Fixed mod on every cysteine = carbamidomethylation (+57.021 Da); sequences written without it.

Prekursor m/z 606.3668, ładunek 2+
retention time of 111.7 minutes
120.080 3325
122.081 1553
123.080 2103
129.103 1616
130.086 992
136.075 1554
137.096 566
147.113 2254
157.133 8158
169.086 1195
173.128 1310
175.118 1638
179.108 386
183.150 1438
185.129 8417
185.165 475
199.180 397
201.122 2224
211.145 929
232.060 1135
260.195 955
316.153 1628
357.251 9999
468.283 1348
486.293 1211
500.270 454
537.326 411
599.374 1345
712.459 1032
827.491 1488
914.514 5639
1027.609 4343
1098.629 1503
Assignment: LALSDLLEPLK [confident, 99%]
Mods: none | Formula: C56H98N12O17 | Calculated mass: 1210.7173 Da | Mass error: +1.4 ppm | Matched intensity: 78% | Cleavages seen: 10 of 10 | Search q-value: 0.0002
Ions assigned:
120.080 3325 = ?
122.081 1553 = ?
123.080 2103 = ?
129.103 1616 = y_1-H2O
130.086 992 = y_1-NH3
136.075 1554 = ?
137.096 566 = ?
147.113 2254 = y_1
157.133 8158 = a_2
169.086 1195 = ?
173.128 1310 = internal LS-CO
175.118 1638 = ?
179.108 386 = ?
183.150 1438 = internal PL-CO
185.129 8417 = b_2
185.165 475 = ?
199.180 397 = ?
201.122 2224 = internal LS
211.145 929 = internal PL
232.060 1135 = ?
260.195 955 = y_2
316.153 1628 = ?
357.251 9999 = y_3
468.283 1348 = y_4-H2O
486.293 1211 = y_4
500.270 454 = b_5
537.326 411 = ?
599.374 1345 = y_5
712.459 1032 = y_6
827.491 1488 = y_7
914.514 5639 = y_8
1027.609 4343 = y_9
1098.629 1503 = y_10

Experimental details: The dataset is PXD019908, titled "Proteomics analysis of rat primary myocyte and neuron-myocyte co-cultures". Sample origin: Rattus norvegicus. The sample: material: neonatal cardiomyocyte and sympathetic neuron co-culture cells; treatment: co-culture with sympathetic stellate neurons. Digestion protease: trypsin. Instrument of acquisition: Q Exactive.